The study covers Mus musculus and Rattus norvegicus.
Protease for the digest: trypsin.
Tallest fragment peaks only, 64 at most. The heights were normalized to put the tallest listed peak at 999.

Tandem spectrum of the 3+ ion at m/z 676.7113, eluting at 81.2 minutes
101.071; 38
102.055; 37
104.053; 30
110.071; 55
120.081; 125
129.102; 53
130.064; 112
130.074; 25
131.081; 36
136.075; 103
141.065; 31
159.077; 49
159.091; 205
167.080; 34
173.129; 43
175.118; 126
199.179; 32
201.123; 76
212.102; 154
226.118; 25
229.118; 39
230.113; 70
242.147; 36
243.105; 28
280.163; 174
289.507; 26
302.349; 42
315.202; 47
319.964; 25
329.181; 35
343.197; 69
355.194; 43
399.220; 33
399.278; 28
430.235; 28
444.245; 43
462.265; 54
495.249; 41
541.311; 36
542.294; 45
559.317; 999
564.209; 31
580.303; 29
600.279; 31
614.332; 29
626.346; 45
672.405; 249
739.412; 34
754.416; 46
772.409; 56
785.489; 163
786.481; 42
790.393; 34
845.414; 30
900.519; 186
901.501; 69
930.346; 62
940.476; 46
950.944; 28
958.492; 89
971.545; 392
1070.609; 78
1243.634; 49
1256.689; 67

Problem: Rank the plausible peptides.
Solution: ASALTSLQWVADILPSSIR
Est. probability: 99%

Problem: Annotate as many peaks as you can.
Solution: y5 559.317 | y9 971.545 | y6 672.405 | immonium W 159.091 | y8 900.519 | y5^2 280.163 | y7 785.489 | b3-18 212.102 | y1 175.118 | b9 958.492 | y10 1070.609 | int SL 201.123 | b3 230.113 | b4 343.197 | y11 1256.689 | b8 772.409 | y4 462.265 | b12 1243.634 | b2 159.077 | a4 315.202 | b9-18 940.476 | b8-18 754.416 | y5-17 542.294 | b7-18 626.346 | int SL-28 173.129 | b5 444.245 | y7 iso1 786.481 | int DI 229.118 | immonium Q 101.071 | y5-18 541.311 | int LQ 242.147 | a2 131.081 | int SLQ 329.181 | int VADI 399.220 | b2-18 141.065 | int TSLQ 430.235

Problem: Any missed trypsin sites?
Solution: Missed sites: 0.

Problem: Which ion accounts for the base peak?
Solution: That's y5 at m/z 559.317, in other words the last 5 residues (PSSIR), charge 1+.